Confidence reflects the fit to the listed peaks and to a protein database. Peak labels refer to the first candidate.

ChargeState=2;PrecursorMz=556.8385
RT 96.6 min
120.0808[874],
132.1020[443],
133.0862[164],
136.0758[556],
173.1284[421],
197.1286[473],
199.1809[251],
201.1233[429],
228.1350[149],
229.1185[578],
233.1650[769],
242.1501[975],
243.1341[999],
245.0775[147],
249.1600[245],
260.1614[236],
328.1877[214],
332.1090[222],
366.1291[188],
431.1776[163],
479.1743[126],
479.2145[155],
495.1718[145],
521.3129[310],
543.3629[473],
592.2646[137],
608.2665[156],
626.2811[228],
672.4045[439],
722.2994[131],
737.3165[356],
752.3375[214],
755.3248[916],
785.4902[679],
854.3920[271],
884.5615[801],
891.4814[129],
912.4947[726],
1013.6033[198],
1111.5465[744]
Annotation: 132.1020 is y1 +L, 543.3629 is y5, 672.4045 is y6 +E, 785.4902 is y7 +L, 884.5615 is y8 +V, 1013.6033 is y9 +E, 229.1185 is b2 +VE, 328.1877 is b3 +V, 201.1233 is a2
Peptide matches: {"VEVLEGVVRL": "confident, 99%"}
Intensity explained: 27%
Bond coverage: 6 of 9
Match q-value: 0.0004
Precursor neutral mass: 1111.662 Da
Order taken from the database: G6-R9

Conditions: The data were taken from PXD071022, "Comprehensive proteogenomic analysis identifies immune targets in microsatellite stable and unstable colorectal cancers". The sample comes from Homo sapiens. Experimental condition: material: primary tumor tissue (colon); clinical group: colorectal adenocarcinoma; extract: HLA class I peptides (W6/32 immunoprecipitation). No protease was added before measurement. Acquisition instrument: Orbitrap Ascend.